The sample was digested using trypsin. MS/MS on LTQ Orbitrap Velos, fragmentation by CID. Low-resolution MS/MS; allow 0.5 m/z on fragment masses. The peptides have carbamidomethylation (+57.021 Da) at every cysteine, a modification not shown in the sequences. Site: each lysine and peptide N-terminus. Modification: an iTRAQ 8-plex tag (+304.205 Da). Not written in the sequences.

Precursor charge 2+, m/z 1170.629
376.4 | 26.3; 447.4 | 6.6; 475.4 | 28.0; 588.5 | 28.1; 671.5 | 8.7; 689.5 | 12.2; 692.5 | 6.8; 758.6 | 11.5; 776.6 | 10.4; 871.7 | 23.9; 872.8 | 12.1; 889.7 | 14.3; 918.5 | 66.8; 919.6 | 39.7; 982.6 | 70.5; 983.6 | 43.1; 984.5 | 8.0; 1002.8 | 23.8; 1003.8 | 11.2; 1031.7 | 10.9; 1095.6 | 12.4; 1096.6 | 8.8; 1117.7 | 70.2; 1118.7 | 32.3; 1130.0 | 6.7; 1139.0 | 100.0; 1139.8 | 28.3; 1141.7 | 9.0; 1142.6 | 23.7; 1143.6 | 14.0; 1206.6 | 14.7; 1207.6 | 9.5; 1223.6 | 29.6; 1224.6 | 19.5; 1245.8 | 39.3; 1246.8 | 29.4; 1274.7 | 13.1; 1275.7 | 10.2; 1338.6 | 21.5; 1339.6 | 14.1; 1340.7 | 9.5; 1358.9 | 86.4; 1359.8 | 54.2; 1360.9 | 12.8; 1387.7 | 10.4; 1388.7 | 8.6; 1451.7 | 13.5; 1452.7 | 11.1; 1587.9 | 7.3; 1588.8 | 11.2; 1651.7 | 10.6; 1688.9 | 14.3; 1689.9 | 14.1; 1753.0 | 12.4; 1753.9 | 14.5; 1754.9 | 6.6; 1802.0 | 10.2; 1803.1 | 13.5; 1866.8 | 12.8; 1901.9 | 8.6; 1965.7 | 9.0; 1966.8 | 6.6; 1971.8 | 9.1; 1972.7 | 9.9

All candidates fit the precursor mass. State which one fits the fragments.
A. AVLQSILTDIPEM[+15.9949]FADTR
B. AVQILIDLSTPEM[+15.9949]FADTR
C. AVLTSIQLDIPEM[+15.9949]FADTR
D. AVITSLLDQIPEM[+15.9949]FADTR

Answer: D
b and y ions matched to peaks: 8 for A, 4 for B, 13 for C and 17 for D.

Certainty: 0.90
Fragment assignments:
982.6  y8
1095.6  y9
1223.6  y10
1338.6  y11
1451.7  y12
1651.7  y14
1753.0  y15
376.4  b1
475.4  b2
588.5  b3
689.5  b4
776.6  b5
889.7  b6
1002.8  b7
1117.7  b8
1245.8  b9
1358.9  b10
1206.6  y10-NH3
671.5  b4-H2O
758.6  b5-H2O
871.7  b6-H2O
447.4  a2
872.8  b6-H2O 13C
983.6  y8 13C
1003.8  b7 13C
1096.6  y9 13C
1118.7  b8 13C
1207.6  y10-NH3 13C
1224.6  y10 13C
1246.8  b9 13C
1339.6  y11 13C
1359.8  b10 13C
1452.7  y12 13C
1753.9  y15 13C